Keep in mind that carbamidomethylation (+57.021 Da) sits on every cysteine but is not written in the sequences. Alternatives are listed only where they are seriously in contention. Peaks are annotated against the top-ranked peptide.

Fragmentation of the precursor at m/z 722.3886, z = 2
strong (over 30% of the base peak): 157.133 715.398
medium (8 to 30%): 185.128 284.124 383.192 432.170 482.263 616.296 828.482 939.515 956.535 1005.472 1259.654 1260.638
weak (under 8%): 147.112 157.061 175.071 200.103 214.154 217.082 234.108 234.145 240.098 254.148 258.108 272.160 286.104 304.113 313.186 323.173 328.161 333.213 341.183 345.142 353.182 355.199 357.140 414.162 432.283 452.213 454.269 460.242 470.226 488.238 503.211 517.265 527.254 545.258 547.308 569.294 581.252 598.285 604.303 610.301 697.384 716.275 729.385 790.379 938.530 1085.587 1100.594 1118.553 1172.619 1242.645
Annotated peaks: 147.112 [y1], 234.145 [y2], 333.213 [y3], 432.283 [y4], 547.308 [y5], 715.398 [y7], 828.482 [y8], 956.535 [y9], 1085.587 [y10], 1172.619 [y11], 1259.654 [y12], 185.128 [b2], 272.160 [b3], 488.238 [b5], 616.296 [b6], 729.385 [b7], 697.384 [y7-H2O], 938.530 [y9-H2O], 939.515 [y9-NH3], 254.148 [b3-H2O], 341.183 [b4-H2O], 470.226 [b5-H2O], 598.285 [b6-H2O], 157.133 [a2], 460.242 [a5], 157.061 [int(SS-H2O)], 175.071 [int(SS)], 217.082 [int(SE)], 240.098 [int(EQ-H2O)], 258.108 [int(EQ)], 284.124 [int(PAD)], 286.104 [int(SSE-H2O)], 304.113 [int(SSE)], 345.142 [int(SEQ)], 383.192 [int(PADV)], 432.170 [int(SSEQ)], 482.263 [int(PADVV)], 569.294 [int(PADVVS)]
Leading candidate: AISSEQIPADVVSK
Probability correct: 0.99
Mods: none; Calculated mass: 1442.7617 Da; Bonds covered: 11 of 13; Protein's organism: Bdellovibrio bacteriovorus; Neutral mass: 1442.763 Da; Specificity: one end was not made by the enzyme; Order taken from the database: A1-I2, P8-A9

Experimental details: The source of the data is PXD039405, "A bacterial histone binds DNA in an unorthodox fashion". Digest: trypsin. Fragmentation was done with HCD.